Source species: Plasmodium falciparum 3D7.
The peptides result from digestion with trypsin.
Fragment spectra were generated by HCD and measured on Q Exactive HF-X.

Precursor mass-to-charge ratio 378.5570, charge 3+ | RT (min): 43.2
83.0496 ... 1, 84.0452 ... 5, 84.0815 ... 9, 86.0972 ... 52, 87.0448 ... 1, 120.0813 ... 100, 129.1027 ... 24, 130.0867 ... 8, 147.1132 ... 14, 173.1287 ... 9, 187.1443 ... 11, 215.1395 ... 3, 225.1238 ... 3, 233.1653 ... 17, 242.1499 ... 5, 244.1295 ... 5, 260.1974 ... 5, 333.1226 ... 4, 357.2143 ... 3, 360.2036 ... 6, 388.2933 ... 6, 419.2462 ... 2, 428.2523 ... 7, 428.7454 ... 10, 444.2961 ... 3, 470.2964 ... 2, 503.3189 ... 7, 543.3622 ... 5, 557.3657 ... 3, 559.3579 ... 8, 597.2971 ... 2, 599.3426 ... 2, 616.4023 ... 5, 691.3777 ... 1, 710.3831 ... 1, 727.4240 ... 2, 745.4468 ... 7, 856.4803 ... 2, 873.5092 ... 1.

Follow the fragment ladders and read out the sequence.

At charge 3+, a precursor m/z of 378.5570 gives a neutral mass of 1132.649 Da.

y ladder, starting at 19.018 for water plus a proton, read from the C-terminus:
y1 147.1132: +128.0954 = K
y2 260.1974: +113.0842 = L/I
y3 388.2933: +128.0959 = K
y4 503.3189: +115.0256 = D
y5 616.4023: +113.0834 = L/I
y6 745.4468: +129.0445 = E
y7 873.5092: +128.0624 = Q
MH+ exceeds the last y ion by 260.15, corresponding to tentatively F + L/I, order unknown

So far the sequence reads {260.15}QELDKLK, with masses in place of the unread parts. I and L are not distinguished.

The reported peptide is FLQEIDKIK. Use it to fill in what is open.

260.15: FL, 260.152 by calculation
The whole peptide comes to 1132.649 Da, against 1132.649 measured.

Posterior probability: 0.99
Matched peaks:
  84.0452 Imm-E-H2O
  84.0815 Imm-K-NH3
  86.0972 Imm-L/I
  120.0813 Imm-F
  129.1027 y1-H2O
  130.0867 y1-NH3
  147.1132 y1
  233.1653 a2
  242.1499 internal LQ
  244.1295 internal DK
  260.1974 y2
  357.2143 internal IDK
  388.2933 y3
  428.2523 y7-H2O++
  428.7454 y7-NH3++
  470.2964 internal IDKI
  503.3189 y4
  616.4023 y5
  745.4468 y6
  856.4803 y7-NH3
  873.5092 y7